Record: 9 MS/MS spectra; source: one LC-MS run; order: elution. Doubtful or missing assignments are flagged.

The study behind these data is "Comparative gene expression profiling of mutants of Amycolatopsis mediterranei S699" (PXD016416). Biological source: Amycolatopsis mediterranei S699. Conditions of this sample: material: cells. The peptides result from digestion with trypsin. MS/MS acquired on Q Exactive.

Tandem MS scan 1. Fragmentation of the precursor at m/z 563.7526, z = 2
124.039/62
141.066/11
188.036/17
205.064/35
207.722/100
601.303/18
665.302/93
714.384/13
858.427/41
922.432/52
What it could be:
* GM(ox)GSLGAM(ox)QSR | 60%
Labelled peaks:
- 141.066: b2-CH4SO
- 205.064: b2
- 601.303: y6-CH4SO
- 665.302: y6
- 922.432: y9

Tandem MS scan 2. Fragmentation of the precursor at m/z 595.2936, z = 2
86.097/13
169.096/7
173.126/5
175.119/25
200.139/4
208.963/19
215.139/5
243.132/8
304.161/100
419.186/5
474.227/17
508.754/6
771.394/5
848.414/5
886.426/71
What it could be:
* IETVGRDDER | 90%
Modifications: none; Formula: C47H80N16O20; Cleavages seen: 4 of 9; Protein match: Fe-S cluster assembly protein SufD (RAM_14385, A0A9R0NVL4); Protein positions: 79-88
Labelled peaks:
- 86.097: imm. L/I
- 175.119: y1
- 215.139: a2
- 243.132: b2
- 304.161: y2
- 419.186: y3
- 474.227: y8++
- 771.394: b7
- 886.426: b8

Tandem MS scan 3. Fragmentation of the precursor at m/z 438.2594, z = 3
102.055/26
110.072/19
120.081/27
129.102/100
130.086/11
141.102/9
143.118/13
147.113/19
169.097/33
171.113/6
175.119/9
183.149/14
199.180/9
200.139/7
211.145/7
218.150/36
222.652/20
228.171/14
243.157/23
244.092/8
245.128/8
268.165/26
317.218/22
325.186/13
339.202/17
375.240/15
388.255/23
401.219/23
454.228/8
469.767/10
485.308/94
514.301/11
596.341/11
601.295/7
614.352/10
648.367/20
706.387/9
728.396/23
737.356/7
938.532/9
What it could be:
* VKFPLNEPAVAK | 99%
Modifications: none; Formula: C62H101N15O16; Cleavages seen: 9 of 11; Protein match: 4-hydroxyphenylpyruvate dioxygenase (RAM_41590, A0A9R0UDE8); Protein positions: 256-267
Labelled peaks:
- 102.055: imm. E
- 120.081: imm. F
- 129.102: y1-H2O
- 130.086: y1-NH3
- 141.102: int(PA-CO)
- 143.118: int(AV-CO)
- 147.113: y1
- 169.097: int(PA)
- 171.113: int(AV)
- 200.139: y2-H2O
- 211.145: b2-NH3
- 218.150: y2
- 228.171: b2
- 243.157: y5++
- 244.092: int(NE)
- 245.128: int(FP)
- 268.165: int(PAV)
- 317.218: y3
- 325.186: int(PLN)
- 339.202: int(PAVA)
- 375.240: b3
- 388.255: y4
- 454.228: int(PLNE)
- 469.767: y9++
- 485.308: y5
- 596.341: y6-H2O
- 614.352: y6
- 728.396: y7
- 938.532: y9

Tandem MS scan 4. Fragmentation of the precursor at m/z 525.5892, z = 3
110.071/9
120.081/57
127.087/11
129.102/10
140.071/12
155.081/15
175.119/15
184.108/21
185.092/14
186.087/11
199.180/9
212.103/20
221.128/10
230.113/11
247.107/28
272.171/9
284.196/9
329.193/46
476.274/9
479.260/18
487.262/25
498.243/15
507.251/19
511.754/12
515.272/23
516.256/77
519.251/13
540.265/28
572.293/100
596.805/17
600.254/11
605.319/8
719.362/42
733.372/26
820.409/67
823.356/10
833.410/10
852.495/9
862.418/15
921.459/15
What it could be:
* ANVDEALEGAETVEK | 90%
Modifications: none; Formula: C65H107N17O28; Cleavages seen: 6 of 14; Protein match: Acetyl-coenzyme A synthetase (acsA, A0A9R0P7A7); Protein positions: 204-218
Labelled peaks:
- 129.102: y1-H2O
- 186.087: b2
- 476.274: y4
- 600.254: b6
- 605.319: y5
- 733.372: y7
- 862.418: y8
Probable second peptide in the scan: QTTFGWGPR (2+, m/z 525.26): y1 175.119, b2 230.113, y2 272.171, y3 329.193, y4 515.272, y5 572.293, y6 719.362, y7 820.409, y8 921.459

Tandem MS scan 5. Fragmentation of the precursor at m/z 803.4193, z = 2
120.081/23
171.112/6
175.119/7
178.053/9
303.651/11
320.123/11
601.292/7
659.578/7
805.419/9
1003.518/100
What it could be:
* VAFDGLPTPEFTGVR | 90%
Modifications: none; Formula: C74H112N18O22; Cleavages seen: 4 of 14; Protein match: Methionine synthase (metH, A0A9R0UAI1); Protein positions: 914-928
Labelled peaks:
- 120.081: imm. F
- 171.112: b2
- 175.119: y1
- 320.123: int(FDG)
- 805.419: y7
- 1003.518: y9

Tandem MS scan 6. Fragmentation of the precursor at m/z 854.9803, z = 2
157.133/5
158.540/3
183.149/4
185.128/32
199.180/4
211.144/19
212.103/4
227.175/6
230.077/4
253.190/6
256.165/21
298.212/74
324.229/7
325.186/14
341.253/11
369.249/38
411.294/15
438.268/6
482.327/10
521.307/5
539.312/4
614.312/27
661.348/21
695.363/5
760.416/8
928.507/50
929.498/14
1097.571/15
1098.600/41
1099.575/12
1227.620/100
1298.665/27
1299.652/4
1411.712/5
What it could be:
* ALIIAPSDPAVGAAVESK | 90%
Modifications: none; Formula: C76H129N19O25; Cleavages seen: 7 of 17; Protein match: Sugar ABC transporter periplasmic protein (RAM_13120, A0A9R0U7X1); Protein positions: 110-127
Labelled peaks:
- 157.133: a2
- 185.128: b2
- 199.180: int(LI-CO)
- 227.175: int(LI)
- 298.212: b3
- 325.186: int(PAVG)
- 411.294: b4
- 482.327: b5
- 614.312: y13++
- 661.348: y7
- 760.416: y8
- 928.507: y10
- 1227.620: y13
- 1298.665: y14

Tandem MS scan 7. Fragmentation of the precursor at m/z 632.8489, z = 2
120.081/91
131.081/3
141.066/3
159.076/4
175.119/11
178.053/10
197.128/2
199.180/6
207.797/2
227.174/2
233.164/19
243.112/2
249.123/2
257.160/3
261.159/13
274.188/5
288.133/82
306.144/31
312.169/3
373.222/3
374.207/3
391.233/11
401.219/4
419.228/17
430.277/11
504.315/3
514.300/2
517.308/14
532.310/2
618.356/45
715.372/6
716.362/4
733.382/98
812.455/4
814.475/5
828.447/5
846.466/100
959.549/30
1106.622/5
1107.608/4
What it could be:
* GTFLIDTSGVVR | 99%
Modifications: none; Formula: C56H93N15O18; Cleavages seen: 9 of 11; Protein match: Alkyl hydroperoxide reductase E (RAM_10750, A0A9R0NU11); Protein positions: 118-129
Labelled peaks:
- 120.081: imm. F
- 131.081: a2
- 141.066: b2-H2O
- 159.076: b2
- 175.119: y1
- 199.180: int(LI-CO)
- 227.174: int(LI)
- 233.164: int(FL-CO)
- 249.123: int(TF)
- 257.160: y2-NH3
- 261.159: int(FL)
- 274.188: y2
- 288.133: b3-H2O
- 306.144: b3
- 391.233: a4
- 401.219: b4-H2O
- 419.228: b4
- 430.277: y4
- 504.315: a5
- 514.300: b5-H2O
- 517.308: y5
- 532.310: b5
- 618.356: y6
- 715.372: y7-H2O
- 716.362: y7-NH3
- 733.382: y7
- 846.466: y8
- 959.549: y9
- 1106.622: y10

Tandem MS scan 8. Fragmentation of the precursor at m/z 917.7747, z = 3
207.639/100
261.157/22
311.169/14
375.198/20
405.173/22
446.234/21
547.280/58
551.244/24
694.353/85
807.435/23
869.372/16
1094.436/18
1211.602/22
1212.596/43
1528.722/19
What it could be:
* QPINDWDNQLGGTTFEQIFTANGGK | 90%
Modifications: none; Formula: C121H179N33O41; Cleavages seen: 8 of 24; Protein match: Sugar ABC transporter periplasmic protein (RAM_13120, A0A9R0U7X1); Protein positions: 216-240
Labelled peaks:
- 261.157: y3
- 375.198: y4
- 405.173: int(FEQ)
- 446.234: y5
- 547.280: y6
- 551.244: b5-NH3
- 694.353: y7
- 807.435: y8
- 869.372: b7
- 1094.436: b9-NH3
- 1211.602: y11

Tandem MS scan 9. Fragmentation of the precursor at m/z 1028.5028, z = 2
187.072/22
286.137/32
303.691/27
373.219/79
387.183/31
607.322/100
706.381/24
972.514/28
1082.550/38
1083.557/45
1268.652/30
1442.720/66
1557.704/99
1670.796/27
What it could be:
* GEVTLDSSNAGTFAVSFPTR | 90%
Modifications: none; Formula: C89H138N24O32; Cleavages seen: 7 of 19; Protein match: Osmotically inducible protein OsmC (RAM_14980, A0A9R0U868); Protein positions: 19-38
Labelled peaks:
- 187.072: b2
- 286.137: b3
- 373.219: y3
- 387.183: b4
- 607.322: y5
- 706.381: y6
- 1082.550: y10
- 1083.557: y10 iso1